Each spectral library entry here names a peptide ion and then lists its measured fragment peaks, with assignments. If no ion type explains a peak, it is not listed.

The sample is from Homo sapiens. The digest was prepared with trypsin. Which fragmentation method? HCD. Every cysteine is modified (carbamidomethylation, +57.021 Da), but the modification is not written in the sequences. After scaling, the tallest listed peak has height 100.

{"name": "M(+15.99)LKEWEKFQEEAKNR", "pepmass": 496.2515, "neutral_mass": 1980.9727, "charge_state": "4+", "ms2": [[102.055, 14, "imm(E)"], [120.081, 100, "imm(F)"], [158.092, 8, "y1-NH3"], [159.091, 8, "imm(W)"], [175.119, 36, "y1"], [233.131, 9, "a2"], [244.650, 10, "y4++"], [289.161, 17, "y2"], [417.257, 10, "y3"], [429.210, 6, "y7-NH3++"], [488.295, 19, "y4"], [511.259, 6, "y8++"], [575.305, 10, "y9++"], [617.335, 12, "y5"], [746.376, 13, "y6"]]}
Posterior probability: 99%

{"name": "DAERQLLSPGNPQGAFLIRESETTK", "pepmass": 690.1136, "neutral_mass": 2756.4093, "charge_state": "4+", "ms2": [[120.081, 9, "imm(F)"], [129.103, 14, "y1-H2O"], [130.087, 9, "y1-NH3"], [147.113, 14, "y1"], [155.082, 16, "int PG"], [226.119, 16, "int PQ"], [248.161, 7, "y2"], [269.125, 36, "int PGN"], [349.209, 9, "y3"], [356.157, 9, "int SPGN"], [357.184, 9, "b6++"], [526.284, 52, "y14+++"], [600.275, 16, "b5"], [615.656, 30, "y17+++"], [676.366, 32, "y12++"], [685.362, 7, "a6"], [713.359, 32, "b6"], [731.885, 9, "y13-NH3++"], [740.395, 16, "y13++"], [779.914, 7, "y14-H2O++"], [780.416, 9, "y14-NH3++"], [788.922, 100, "y14++"], [798.448, 9, "a7"], [826.444, 29, "b7"], [845.943, 10, "y15++"], [874.455, 16, "y16++"], [885.480, 8, "a8"], [895.464, 16, "b8-H2O"], [913.475, 46, "b8"], [922.979, 31, "y17++"], [966.495, 13, "y18++"], [1067.547, 7, "b10"], [1181.591, 13, "b11"], [1351.723, 7, "y12"]]}
Posterior probability: 99%

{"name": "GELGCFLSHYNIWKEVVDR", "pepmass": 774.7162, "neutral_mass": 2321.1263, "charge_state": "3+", "ms2": [[102.055, 15, "imm(E)"], [110.072, 59, "imm(H)"], [120.081, 100, "imm(F)"], [133.043, 18, "imm(C(cam))"], [136.076, 65, "imm(Y)"], [159.076, 44, "a2"], [159.091, 41, "imm(W)"], [173.128, 35, "int LS-CO"], [175.119, 77, "y1"], [187.071, 47, "b2"], [201.123, 19, "int LS"], [218.059, 16, "int GC"], [225.098, 21, "int SH"], [300.154, 11, "b3"], [389.214, 15, "y3"], [488.284, 27, "y4"], [617.325, 38, "y5"], [729.876, 19, "y11++"], [745.420, 37, "y6"], [903.466, 11, "y14++"], [931.498, 43, "y7"], [1011.993, 11, "y16++"], [1044.586, 14, "y8"], [1158.626, 27, "y9"], [1321.686, 25, "y10"]]}
Posterior probability: 99%

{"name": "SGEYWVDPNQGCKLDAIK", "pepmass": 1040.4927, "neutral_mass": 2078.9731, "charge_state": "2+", "ms2": [[145.061, 17, "b2"], [147.113, 17, "y1"], [159.092, 28, "imm(W)"], [260.197, 8, "y2"], [274.103, 78, "b3"], [293.113, 14, "int EY"], [322.155, 14, "int YW-CO"], [331.234, 11, "y3"], [350.150, 27, "int YW"], [401.183, 10, "int WVD"], [409.172, 18, "a4"], [419.157, 8, "b4-H2O"], [437.167, 37, "b4"], [446.261, 9, "y4"], [559.345, 7, "y5"], [595.251, 21, "a5"], [605.235, 8, "b5-H2O"], [622.328, 20, "y11++"], [623.245, 33, "b5"], [685.306, 13, "int PNQGCK"], [687.442, 8, "y6"], [722.315, 15, "b6"], [904.493, 19, "y8"], [1146.591, 7, "y10"], [1226.629, 11, "y11-NH3"], [1243.648, 100, "y11"], [1358.675, 34, "y12"], [1457.742, 17, "y13"], [1643.826, 7, "y14"]]}
Posterior probability: 99%

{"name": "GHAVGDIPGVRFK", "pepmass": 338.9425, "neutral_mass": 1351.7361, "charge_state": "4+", "ms2": [[110.072, 11, "imm(H)"], [120.081, 4, "imm(F)"], [127.087, 5, "int PG-CO"], [129.103, 21, "y1-H2O"], [130.087, 6, "y1-NH3"], [147.113, 6, "y1"], [155.082, 10, "int PG"], [167.093, 12, "a2"], [195.088, 64, "b2"], [235.147, 21, "y6+++"], [248.115, 8, "b3-H2O"], [266.125, 52, "b3"], [303.690, 15, "y5++"], [313.199, 9, "int GVR"], [337.199, 5, "a4"], [343.707, 7, "y6-NH3++"], [352.217, 100, "y6++"], [365.194, 12, "b4"], [410.251, 3, "int PGVR"], [422.215, 7, "b5"], [433.256, 4, "y3-NH3"], [450.283, 6, "y3"], [519.232, 4, "b6-H2O"], [537.242, 45, "b6"], [549.352, 9, "y4"], [589.349, 10, "y5-NH3"], [606.373, 64, "y5"], [703.426, 7, "y6"]]}
Posterior probability: 99%